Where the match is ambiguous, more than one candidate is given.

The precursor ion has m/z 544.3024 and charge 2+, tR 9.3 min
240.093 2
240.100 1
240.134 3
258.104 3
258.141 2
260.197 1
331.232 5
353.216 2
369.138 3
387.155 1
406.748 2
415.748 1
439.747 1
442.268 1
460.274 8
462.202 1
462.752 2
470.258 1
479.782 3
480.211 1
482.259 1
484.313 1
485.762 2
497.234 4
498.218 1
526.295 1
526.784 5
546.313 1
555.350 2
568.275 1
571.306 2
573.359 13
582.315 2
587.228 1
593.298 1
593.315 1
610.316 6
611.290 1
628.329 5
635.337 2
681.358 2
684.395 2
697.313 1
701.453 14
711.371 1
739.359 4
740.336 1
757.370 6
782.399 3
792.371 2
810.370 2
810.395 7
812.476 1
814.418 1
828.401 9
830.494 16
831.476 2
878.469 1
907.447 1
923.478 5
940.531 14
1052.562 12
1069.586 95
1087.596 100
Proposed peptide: EQEKIEALK
Confidence in the match: 99%
PTMs: none
Matched intensity: 59%
Bond coverage: 7 of 8
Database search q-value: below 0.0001
Source protein: Chaperone protein ClpB (clpB, B2UQD4)
Protein positions: 474-482
Protein's organism: Akkermansia muciniphila
Precursor neutral mass: 1086.590 Da
Labelled peaks:
240.100: b2-H2O
258.104: b2
260.197: y2
331.232: y3
369.138: b3-H2O
387.155: b3
406.748: y7-H2O(2+)
415.748: y7(2+)
442.268: y4-H2O
460.274: y4
479.782: y8(2+)
497.234: b4-H2O
498.218: b4-NH3
555.350: y5-H2O
573.359: y5
610.316: b5-H2O
628.329: b5
701.453: y6
739.359: b6-H2O
740.336: b6-NH3
757.370: b6
810.395: b7-H2O
812.476: y7-H2O
828.401: b7
830.494: y7
923.478: b8-H2O
940.531: y8-H2O
1087.596: precursor

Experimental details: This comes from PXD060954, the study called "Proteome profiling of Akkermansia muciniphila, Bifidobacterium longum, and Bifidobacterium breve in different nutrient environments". Sampled organism(s): Akkermansia muciniphila ATCC BAA-835. Experimental condition: strain: ATCC BAA-835; treatment: monoculture; medium: BHI base medium; material: cell pellet; time: 24 h. The protease here was trypsin. Tandem mass spectra were obtained on timsTOF Pro.